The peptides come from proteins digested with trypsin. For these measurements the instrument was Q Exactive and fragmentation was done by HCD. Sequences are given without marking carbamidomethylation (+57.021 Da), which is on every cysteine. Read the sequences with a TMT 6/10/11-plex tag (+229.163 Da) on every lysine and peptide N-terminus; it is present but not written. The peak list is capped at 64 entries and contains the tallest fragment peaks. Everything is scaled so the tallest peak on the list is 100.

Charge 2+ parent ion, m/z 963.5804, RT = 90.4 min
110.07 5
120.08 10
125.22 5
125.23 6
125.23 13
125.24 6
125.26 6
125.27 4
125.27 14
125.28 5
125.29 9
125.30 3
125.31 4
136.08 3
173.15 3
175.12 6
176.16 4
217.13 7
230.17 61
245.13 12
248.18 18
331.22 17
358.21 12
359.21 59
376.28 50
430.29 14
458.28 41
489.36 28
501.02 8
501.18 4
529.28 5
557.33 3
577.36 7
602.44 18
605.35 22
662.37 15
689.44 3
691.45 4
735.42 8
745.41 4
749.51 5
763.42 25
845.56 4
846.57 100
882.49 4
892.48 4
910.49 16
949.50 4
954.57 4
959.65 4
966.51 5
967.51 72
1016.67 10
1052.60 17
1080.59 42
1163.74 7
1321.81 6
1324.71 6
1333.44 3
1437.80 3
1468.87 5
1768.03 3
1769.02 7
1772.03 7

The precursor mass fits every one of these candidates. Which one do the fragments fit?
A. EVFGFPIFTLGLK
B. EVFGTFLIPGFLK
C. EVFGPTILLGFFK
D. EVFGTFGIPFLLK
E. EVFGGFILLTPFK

Select D (EVFGTFGIPFLLK). Counting the matched b and y ions gives 9 for A, 13 for B, 7 for C, 20 for D and 7 for E.

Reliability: 0.99
Explained peaks: 120.08 immonium F | 217.13 internal PF-CO | 230.17 whole tag | 245.13 internal PF | 331.22 a(1) | 358.21 internal IPF | 359.21 b(1) | 376.28 y(1) | 430.29 a(2) | 458.28 b(2) | 489.36 y(2) | 577.36 a(3) | 602.44 y(3) | 605.35 b(3) | 662.37 b(4) | 735.42 a(5) | 745.41 b(5)-H2O | 749.51 y(4) | 763.42 b(5) | 846.57 y(5) | 882.49 a(6) | 892.48 b(6)-H2O | 910.49 b(6) | 949.50 b(7)-H2O | 954.57 p-H2O++ | 959.65 y(6) | 967.51 b(7) | 1016.67 y(7) | 1052.60 a(8) | 1080.59 b(8) | 1163.74 y(8) | 1321.81 y(10) | 1324.71 b(10) | 1437.80 b(11) | 1468.87 y(11)